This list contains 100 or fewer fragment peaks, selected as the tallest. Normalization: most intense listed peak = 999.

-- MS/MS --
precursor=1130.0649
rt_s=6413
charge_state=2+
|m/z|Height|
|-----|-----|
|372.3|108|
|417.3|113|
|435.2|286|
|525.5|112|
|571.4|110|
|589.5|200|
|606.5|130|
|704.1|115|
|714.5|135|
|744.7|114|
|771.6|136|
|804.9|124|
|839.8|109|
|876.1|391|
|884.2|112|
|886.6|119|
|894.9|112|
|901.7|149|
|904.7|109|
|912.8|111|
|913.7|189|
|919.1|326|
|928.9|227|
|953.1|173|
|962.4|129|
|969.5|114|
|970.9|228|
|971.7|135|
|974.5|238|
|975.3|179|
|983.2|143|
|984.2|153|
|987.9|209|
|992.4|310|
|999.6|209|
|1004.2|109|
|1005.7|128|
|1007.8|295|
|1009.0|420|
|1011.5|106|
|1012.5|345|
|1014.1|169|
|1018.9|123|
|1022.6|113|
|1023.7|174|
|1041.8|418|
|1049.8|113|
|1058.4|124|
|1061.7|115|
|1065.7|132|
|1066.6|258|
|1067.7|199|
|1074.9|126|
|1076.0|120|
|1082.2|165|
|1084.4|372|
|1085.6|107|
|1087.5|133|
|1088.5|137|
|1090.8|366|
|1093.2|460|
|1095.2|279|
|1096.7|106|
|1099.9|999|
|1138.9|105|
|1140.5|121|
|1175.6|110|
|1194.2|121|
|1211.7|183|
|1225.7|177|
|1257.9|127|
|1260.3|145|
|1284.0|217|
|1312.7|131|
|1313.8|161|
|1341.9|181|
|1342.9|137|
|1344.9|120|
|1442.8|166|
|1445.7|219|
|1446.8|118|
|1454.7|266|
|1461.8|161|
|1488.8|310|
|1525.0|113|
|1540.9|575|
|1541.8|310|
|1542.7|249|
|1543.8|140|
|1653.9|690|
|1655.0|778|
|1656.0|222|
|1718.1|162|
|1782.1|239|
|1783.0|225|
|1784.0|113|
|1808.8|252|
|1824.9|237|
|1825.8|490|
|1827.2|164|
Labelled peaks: y_6 at 435.2; y_7 at 606.5; y_11 at 1084.4; y_15 at 1488.8; b_12 at 1175.6; b_13 at 1312.7; b_15 at 1540.9; b_16 at 1653.9; b_17 at 1824.9; y_11-18 at 1066.6; y_11-18 iso1 at 1067.7; y_11 iso1 at 1085.6; b_15 iso1 at 1541.8; b_16 iso1 at 1655.0
Hits:
* SLGLGDLDFSAVHEVLK[Carbamyl]GTGGSG	0.40
Observed mass: 2258.115 Da

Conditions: The study's record names Triticum aestivum and [Pennisetum] glaucum subsp. monodii. Comparative physiological and proteomic study of drought stress responses in drought-tolerant and susceptible genotypes of pearl millet (843-22B, ICTP8203) and wheat (White Fife, TRI 5630). Roots, leaves and seeds were collected from well-watered control and drought-stressed plants with four biological replicates per condition to define stay-green and senescence proteome signatures. Cleaved with trypsin. Acquisition: CID on LTQ Orbitrap Elite. Expect fragment mass errors of up to 0.5 m/z.